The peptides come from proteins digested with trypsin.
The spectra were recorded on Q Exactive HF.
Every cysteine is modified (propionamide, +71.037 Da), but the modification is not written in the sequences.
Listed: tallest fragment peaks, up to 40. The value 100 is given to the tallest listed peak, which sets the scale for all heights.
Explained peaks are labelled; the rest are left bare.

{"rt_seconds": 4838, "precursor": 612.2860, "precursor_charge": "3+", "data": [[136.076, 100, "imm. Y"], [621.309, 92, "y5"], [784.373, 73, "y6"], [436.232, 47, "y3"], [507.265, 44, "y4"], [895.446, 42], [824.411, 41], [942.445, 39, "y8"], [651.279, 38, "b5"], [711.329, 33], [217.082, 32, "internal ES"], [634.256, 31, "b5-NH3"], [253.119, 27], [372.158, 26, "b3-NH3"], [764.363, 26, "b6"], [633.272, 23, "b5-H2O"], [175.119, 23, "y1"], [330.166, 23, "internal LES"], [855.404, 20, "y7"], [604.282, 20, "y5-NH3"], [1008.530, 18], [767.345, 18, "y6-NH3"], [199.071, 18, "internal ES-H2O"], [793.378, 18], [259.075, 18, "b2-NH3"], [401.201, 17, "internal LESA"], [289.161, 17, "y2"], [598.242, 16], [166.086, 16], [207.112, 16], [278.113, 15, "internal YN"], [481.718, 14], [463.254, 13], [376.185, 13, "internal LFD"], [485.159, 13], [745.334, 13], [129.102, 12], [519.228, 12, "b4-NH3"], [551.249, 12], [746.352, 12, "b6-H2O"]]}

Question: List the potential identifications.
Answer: QM[+15.9949]LFDLESAYNAFNR (confidence 0.99)